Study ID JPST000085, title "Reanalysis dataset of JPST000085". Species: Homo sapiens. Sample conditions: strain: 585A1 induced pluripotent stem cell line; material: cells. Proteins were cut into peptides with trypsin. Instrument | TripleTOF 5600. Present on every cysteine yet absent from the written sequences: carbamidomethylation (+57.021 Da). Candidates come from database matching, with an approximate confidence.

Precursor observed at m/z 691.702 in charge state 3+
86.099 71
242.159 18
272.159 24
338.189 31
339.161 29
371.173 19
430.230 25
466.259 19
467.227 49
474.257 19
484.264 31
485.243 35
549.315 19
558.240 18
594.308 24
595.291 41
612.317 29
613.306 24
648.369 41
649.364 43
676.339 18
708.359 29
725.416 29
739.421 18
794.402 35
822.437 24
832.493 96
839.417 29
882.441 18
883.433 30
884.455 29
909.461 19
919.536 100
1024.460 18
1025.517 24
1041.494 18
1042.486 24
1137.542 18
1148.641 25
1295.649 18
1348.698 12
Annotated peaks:
y(5)+ 648.37
y(7)+ +AI 832.49
y(8)+ +S 919.54
y(12)+ 1348.70
b(5)+ 612.32
b(9)+ 1041.49
b(3)-NH3+ 339.16
b(4)-NH3+ 467.23
b(5)-H2O+ 594.31
b(5)-NH3+ 595.29
b(6)-NH3+ 708.36
b(8)-NH3+ 909.46
b(9)-NH3+ 1024.46
b(10)-NH3+ 1137.54
int ISA 272.16
L/I immonium 86.10
Best match: QNLQQLNSDISAITTWLK
Assignment confidence: 90%
Mods: none; Formula: C91H149N25O30; Source protein: Nesprin-2 (SYNE2, Q8WXH0); Protein positions: 6551-6568; Species: Homo sapiens; Measured neutral mass: 2072.084 Da; Residues the ladder does not order: Q1-Q5, N7-D9, A12-I13, T14-K18